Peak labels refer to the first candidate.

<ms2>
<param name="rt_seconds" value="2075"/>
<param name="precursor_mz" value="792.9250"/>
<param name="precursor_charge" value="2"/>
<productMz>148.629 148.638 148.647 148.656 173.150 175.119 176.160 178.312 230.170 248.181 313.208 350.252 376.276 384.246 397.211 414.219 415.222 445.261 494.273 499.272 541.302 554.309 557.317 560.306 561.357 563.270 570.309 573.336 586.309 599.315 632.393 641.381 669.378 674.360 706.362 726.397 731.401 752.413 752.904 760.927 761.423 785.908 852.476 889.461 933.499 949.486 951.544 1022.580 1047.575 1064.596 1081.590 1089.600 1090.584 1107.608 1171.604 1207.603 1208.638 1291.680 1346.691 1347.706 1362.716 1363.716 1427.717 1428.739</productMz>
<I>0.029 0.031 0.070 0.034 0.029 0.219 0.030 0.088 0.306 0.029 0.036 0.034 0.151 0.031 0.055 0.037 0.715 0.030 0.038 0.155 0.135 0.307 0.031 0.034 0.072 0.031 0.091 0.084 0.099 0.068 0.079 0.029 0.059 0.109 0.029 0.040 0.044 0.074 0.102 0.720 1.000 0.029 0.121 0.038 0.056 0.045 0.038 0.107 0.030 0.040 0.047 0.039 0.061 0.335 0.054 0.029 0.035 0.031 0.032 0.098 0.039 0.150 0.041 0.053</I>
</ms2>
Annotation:
y1 +K(+229.16)	376.276
y3 +GQ	561.357
y4 +A	632.393
y6 +GY	852.476
y7 +V	951.544
y8 +A	1022.580
y10 +AD	1208.638
b3 +(+229.16)-M(+15.99)AD	563.270
y9-H2O^2	560.306
b2-CH4SO	384.246
b3-CH4SO	499.272
b4-CH4SO	570.309
b5-CH4SO	669.378
b6-CH4SO	726.397
b7-CH4SO	889.461
parent-CH4SO^2	760.927
intact tag	230.170
parent-CH4SO^2 13C	761.423
Sequence: (+229.16)-M(+15.99)ADAVGYAGQK(+229.16)
Conf.: 0.90
PTMs: a TMT 6/10/11-plex tag on the N-terminus, oxidation on M1 and a TMT 6/10/11-plex tag on K11 | Calculated monoisotopic mass: 1583.8383 Da | Matched intensity: 45% | Backbone bonds with an ion: 7 of 10 | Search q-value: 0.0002 | Protein's organism: Arabidopsis thaliana | Observed mass: 1583.835 Da

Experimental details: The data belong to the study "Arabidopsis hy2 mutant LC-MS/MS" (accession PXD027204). The sample was taken from Arabidopsis thaliana. The sample: strain: Col-4; material: seedlings; genotype: wild type; medium: half-strength Murashige and Skoog, 1% sucrose, agar; fraction: 5. Protein cleavage by trypsin. Mass spectrometer Orbitrap Fusion Lumos, fragmentation HCD.